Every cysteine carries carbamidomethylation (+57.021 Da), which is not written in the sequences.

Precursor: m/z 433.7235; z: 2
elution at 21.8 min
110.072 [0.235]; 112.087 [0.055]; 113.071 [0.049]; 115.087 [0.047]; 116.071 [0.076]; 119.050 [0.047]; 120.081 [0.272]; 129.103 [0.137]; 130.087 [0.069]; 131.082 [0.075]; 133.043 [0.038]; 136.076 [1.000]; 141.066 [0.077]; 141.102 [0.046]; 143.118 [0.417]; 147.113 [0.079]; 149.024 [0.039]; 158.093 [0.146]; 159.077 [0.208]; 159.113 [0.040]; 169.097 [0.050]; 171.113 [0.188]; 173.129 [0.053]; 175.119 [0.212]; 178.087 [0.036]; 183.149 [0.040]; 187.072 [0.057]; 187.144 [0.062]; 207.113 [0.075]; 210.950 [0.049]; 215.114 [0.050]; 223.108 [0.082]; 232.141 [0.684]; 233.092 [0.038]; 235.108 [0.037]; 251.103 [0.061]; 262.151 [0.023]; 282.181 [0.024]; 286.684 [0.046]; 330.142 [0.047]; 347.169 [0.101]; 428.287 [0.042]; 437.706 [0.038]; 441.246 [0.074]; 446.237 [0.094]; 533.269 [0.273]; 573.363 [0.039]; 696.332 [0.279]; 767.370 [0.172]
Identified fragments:
175.119  y1
232.141  y2
347.169  y3
446.237  y4
533.269  y5
696.332  y6
767.370  y7
171.113  b2
158.093  y1-17
215.114  y2-17
330.142  y3-17
143.118  a2
207.113  int AY-28
223.108  int YS-28
233.092  int YS-18
235.108  int AY
251.103  int YS
112.087  imm(R-17)
136.076  imm(Y)
Rank 1: VAYSVDGR (99%)
Elemental formula: C37H59N11O13; Monoisotopic mass: 865.4294 Da; Error: +3.5 ppm; Explained intensity: 65%; Backbone bonds with an ion: 7 of 7; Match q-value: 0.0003; Order not fixed by the main ion series: none

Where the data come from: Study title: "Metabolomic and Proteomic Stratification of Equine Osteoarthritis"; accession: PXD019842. Species sampled: Equus caballus. Conditions of this sample: material: synovial fluid; extract: native (no depletion). The peptides result from digestion with trypsin. The data come from Q Exactive.